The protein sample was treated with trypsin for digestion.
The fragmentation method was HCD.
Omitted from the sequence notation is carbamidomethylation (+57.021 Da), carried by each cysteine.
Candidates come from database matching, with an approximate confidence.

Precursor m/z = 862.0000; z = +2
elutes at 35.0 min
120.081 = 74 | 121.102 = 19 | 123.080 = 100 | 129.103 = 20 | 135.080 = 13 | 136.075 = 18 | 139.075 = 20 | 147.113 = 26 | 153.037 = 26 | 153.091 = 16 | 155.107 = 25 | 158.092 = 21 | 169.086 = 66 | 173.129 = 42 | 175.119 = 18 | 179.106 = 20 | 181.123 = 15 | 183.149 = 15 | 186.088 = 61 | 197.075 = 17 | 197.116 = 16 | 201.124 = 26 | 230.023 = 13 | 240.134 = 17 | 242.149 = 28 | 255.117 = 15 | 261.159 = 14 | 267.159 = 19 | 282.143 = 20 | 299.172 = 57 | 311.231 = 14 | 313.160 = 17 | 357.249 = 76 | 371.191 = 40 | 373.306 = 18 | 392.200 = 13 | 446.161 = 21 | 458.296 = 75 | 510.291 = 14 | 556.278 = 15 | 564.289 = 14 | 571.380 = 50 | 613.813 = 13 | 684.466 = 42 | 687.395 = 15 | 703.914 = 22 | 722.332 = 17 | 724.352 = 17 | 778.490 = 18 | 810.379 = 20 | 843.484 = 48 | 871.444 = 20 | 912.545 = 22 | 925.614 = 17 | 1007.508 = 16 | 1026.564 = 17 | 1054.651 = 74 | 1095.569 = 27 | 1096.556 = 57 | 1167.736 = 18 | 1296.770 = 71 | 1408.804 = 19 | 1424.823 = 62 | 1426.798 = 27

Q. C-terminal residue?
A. Lysine, symbol K.

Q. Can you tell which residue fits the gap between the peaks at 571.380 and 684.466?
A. A difference of 113.086 is observed; it matches leucine or isoleucine (L/I), residue mass 113.084.

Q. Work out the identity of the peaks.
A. 129.10 is y1-H2O, 147.11 is y1, 158.09 is a2, 186.09 is b2, 282.14 is b3-NH3, 299.17 is b3, 357.25 is y3, 371.19 is int LQE, 458.30 is y4, 556.28 is b5, 571.38 is y5, 684.47 is y6, 703.91 is y12-H2O++, 925.61 is y8, 1054.65 is y9, 1167.74 is y10, 1296.77 is y11, 1424.82 is y12

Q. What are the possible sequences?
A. NALQELQ[Deamidated]QIIITPIK
Assignment confidence: fairly high, 95%
Competing matches: none

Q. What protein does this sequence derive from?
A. Protein Smaug homolog 2 (SAMD4B, Q5PRF9), residues 378 to 392.

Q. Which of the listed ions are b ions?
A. b2, b3 and b5.